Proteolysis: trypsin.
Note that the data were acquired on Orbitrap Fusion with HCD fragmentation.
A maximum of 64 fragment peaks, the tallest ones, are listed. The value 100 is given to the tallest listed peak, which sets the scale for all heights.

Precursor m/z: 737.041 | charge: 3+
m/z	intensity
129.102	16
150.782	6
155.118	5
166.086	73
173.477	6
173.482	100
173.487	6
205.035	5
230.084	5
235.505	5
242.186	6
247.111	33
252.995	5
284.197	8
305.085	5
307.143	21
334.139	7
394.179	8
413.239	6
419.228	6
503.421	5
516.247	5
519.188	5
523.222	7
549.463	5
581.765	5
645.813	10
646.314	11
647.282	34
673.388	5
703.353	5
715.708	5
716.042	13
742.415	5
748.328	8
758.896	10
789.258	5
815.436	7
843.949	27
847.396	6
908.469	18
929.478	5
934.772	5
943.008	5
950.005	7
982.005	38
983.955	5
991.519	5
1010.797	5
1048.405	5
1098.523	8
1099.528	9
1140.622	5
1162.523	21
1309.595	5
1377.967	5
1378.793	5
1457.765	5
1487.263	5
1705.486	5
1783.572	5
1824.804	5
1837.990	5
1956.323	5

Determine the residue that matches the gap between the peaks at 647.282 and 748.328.
The residue mass of threonine (T) is 101.048, which matches the gap of 101.046.

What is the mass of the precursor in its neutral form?
The calculation (m/z − 1.00728) × 3 returns 2208.101 Da.

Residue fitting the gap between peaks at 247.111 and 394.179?
Observed difference: 147.068. Matching residue: phenylalanine (F). Residue mass: 147.068.

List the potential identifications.
VM[+15.9949]FEGILLKPAM[+15.9949]VTPGADC[+57.0215]K (99%)

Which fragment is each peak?
307.143 → y2
647.282 → y6
748.328 → y7
847.396 → y8
1162.523 → y11
581.765 → y11 2+
645.813 → y12 2+
758.896 → y14 2+
815.436 → y15 2+
843.949 → y16 2+
908.469 → y17 2+
982.005 → y18 2+
247.111 → b2
394.179 → b3
523.222 → b4
129.102 → y1-H2O
1098.523 → y11-CH4SO
950.005 → y18-CH4SO 2+
516.247 → b5-CH4SO
742.415 → b7-CH4SO
715.708 → precursor-CH4SO 3+
284.197 → GIL internal
334.139 → FEG internal
413.239 → EGIL internal
646.314 → y12 2+ isotope
716.042 → precursor-CH4SO 3+ isotope
1099.528 → y11-CH4SO isotope